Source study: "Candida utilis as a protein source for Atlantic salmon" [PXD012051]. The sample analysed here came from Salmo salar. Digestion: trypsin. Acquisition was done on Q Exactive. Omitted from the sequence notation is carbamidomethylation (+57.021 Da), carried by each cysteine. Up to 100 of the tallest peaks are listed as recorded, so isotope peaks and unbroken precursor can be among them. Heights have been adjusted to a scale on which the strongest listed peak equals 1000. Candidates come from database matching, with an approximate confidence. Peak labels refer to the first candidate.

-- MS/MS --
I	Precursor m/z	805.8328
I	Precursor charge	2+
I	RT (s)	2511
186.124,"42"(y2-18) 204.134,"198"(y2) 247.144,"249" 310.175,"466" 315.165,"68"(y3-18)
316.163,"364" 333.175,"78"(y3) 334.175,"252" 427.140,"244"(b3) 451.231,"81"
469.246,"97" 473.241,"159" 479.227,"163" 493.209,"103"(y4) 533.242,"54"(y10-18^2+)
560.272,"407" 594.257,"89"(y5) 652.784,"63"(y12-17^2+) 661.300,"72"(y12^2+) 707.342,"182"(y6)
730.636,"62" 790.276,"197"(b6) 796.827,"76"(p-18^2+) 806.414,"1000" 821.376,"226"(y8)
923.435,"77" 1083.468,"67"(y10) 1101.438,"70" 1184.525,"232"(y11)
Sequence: CEHTDFGGLTCEGK (99%)
Modifications: only the fixed ones; Molecular formula: C65H99N19O25S2; Theoretical neutral mass: 1609.6501 Da; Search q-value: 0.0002; Residues whose order the peaks leave open: C1-E2, D5-F6, G13-K14